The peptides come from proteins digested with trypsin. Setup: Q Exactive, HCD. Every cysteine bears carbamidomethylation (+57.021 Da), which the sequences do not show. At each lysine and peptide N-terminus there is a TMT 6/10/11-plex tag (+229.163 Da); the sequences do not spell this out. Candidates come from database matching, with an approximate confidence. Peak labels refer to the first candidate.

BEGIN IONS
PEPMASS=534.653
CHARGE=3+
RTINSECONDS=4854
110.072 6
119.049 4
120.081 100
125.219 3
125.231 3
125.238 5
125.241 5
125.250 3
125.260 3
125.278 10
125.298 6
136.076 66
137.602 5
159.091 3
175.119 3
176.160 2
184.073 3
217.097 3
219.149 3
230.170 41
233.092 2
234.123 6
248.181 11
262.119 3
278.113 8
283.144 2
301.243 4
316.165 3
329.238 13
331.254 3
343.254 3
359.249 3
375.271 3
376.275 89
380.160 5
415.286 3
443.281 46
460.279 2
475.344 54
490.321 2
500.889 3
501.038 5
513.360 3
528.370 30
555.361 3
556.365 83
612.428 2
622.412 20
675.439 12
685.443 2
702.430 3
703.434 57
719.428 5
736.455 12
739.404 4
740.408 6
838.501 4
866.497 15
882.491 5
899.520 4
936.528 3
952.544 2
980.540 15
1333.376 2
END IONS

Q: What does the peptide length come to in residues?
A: The peptide is 9 residues long.

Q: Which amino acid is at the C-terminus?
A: K = lysine.

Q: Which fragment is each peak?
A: Imm-F (120.08); y1 (376.28); b3 (556.37); Imm-Y (136.08); b4 (703.43); y2 (475.34); b2 (443.28); whole tag (230.17); a3 (528.37); y3 (622.41); b5 (866.50); b6 (980.54); b1 (329.24); a4 (675.44); y4 (736.46); int(YN) (278.11); int(NF-CO) (234.12); y4-NH3 (719.43); y5-NH3 (882.49); a5 (838.50); a1 (301.24); y5 (899.52); y1-NH3 (359.25); a2 (415.29); int(NF) (262.12); a6 (952.54)

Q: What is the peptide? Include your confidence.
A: VNLFYNFVK
Assignment confidence: 99%

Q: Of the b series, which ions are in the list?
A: b1, b2, b3, b4, b5 and b6.